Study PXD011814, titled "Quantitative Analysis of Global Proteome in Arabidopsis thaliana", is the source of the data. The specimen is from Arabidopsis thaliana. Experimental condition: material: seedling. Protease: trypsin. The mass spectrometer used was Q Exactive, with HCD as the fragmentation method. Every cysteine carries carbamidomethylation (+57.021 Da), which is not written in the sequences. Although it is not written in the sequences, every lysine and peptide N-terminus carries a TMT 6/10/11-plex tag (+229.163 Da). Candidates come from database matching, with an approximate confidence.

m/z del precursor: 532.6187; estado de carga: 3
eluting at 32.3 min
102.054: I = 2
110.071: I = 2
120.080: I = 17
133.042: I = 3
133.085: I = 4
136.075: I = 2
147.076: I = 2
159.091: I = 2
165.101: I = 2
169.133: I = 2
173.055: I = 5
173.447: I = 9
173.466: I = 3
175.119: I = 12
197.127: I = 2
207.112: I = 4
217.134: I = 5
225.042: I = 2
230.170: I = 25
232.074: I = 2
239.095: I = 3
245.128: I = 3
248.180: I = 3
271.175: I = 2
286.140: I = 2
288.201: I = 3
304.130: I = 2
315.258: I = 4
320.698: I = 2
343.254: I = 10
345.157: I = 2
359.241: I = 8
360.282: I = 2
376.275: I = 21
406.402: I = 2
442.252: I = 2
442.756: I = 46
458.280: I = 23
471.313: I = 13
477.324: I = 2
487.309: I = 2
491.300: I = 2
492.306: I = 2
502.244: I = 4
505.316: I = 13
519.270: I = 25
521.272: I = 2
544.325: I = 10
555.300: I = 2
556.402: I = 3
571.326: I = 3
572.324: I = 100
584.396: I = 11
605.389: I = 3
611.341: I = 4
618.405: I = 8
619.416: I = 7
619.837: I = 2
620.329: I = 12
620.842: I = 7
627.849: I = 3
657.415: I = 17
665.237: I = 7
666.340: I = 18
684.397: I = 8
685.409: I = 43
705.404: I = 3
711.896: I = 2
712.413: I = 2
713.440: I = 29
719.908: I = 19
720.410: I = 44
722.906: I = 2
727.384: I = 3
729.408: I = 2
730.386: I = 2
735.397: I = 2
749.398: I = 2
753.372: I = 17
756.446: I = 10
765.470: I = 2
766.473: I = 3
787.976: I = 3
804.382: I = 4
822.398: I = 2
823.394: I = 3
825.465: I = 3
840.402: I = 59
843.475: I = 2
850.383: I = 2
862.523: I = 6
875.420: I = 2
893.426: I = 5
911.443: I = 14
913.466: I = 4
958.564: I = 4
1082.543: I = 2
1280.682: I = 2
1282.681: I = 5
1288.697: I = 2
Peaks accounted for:
175.119: y(1)
288.201: y(2)
359.241: y(3)
519.270: y(4)
666.340: y(5)
753.372: y(6)
840.402: y(7)
911.443: y(8)
343.254: b(1)
458.280: b(2)
572.324: b(3)
685.409: b(4)
756.446: b(5)
843.475: b(6)
271.175: y(2)-NH3
502.244: y(4)-NH3
822.398: y(7)-H2O
893.426: y(8)-H2O
555.300: b(3)-NH3
825.465: b(6)-H2O
315.258: a(1)
544.325: a(3)
657.415: a(4)
232.074: int CA
345.157: int CAL
120.080: imm. F
133.042: imm. C(cam)
230.170: whole tag
First choice: LDNLASSFCALR
How sure: 0.99
Calculated monoisotopic mass: 1594.8340 Da
Precursor error: +0.2 ppm
Intensity explained: 52%
Cleavages seen: 11 of 11
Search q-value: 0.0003